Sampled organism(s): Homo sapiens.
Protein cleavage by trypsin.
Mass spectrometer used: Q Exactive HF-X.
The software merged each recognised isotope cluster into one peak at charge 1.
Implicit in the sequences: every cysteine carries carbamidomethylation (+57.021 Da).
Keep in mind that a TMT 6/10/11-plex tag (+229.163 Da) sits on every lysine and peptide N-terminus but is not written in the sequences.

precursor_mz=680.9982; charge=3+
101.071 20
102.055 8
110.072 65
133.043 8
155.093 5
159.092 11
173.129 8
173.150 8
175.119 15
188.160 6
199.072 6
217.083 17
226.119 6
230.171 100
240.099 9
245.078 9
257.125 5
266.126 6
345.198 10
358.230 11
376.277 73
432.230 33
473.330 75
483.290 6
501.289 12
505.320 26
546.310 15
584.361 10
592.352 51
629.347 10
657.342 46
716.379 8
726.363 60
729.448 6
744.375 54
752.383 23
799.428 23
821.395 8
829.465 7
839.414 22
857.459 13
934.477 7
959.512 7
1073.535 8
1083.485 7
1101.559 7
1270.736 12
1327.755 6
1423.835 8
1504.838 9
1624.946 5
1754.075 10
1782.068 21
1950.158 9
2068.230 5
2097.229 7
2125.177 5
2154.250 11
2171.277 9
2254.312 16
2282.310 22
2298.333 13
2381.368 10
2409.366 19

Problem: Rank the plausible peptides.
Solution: DSPQSLTDESCSEK [99%]

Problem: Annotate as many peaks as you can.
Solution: 376.277 = y1+ +K, 505.320 = y2+ +E, 592.352 = y3+ +S, 752.383 = y4+ +C, 839.414 = y5+ +S, 1083.485 = y7+ +DE, 345.198 = b1+ +D, 432.230 = b2+ +S, 657.342 = b4+ +PQ, 744.375 = b5+ +S, 857.459 = b6+ +L, 1073.535 = b8+ +TD, 726.363 = b5-H2O+, 501.289 = a3+, 629.347 = a4+, 716.379 = a5+, 829.465 = a6+, 101.071 = imm Q, 102.055 = imm E, 133.043 = imm C(cam), 230.171 = tag ion

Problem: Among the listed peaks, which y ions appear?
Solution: y1, y2, y3, y4, y5 and y7.